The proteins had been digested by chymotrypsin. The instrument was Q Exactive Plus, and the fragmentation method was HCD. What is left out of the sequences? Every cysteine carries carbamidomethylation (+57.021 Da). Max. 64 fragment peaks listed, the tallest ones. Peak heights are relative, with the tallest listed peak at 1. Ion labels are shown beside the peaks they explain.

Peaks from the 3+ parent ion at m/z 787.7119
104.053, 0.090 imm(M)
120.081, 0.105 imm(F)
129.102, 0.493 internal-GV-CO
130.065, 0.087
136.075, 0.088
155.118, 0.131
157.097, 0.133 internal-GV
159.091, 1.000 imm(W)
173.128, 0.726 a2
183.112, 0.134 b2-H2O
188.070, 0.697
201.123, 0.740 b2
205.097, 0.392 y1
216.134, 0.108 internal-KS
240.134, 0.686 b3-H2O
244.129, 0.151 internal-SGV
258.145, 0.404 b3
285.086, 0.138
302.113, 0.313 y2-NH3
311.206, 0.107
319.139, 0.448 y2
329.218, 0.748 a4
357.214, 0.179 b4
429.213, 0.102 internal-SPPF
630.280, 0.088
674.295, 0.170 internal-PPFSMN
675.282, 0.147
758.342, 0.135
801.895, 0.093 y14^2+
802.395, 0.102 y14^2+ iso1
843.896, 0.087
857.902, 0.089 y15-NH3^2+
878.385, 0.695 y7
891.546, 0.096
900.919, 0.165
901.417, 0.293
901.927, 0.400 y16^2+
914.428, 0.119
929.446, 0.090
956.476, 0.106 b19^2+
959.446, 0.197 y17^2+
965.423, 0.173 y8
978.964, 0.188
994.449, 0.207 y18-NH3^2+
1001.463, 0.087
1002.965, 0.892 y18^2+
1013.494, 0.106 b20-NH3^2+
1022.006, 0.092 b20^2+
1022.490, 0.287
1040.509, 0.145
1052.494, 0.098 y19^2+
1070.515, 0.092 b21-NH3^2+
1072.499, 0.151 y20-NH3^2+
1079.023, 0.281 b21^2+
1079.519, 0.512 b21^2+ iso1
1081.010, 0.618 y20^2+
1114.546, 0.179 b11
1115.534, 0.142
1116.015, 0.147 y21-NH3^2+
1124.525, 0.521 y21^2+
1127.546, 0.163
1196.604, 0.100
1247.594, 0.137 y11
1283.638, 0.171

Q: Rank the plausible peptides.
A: LSGVSDAEARQPGKSPPFSMNW (confidence 99%)

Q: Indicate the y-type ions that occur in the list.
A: y1, y2, y7, y8, y11, y14, y16, y17, y18, y19, y20 and y21.

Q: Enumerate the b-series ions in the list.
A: b2, b3, b4, b11, b19, b20 and b21.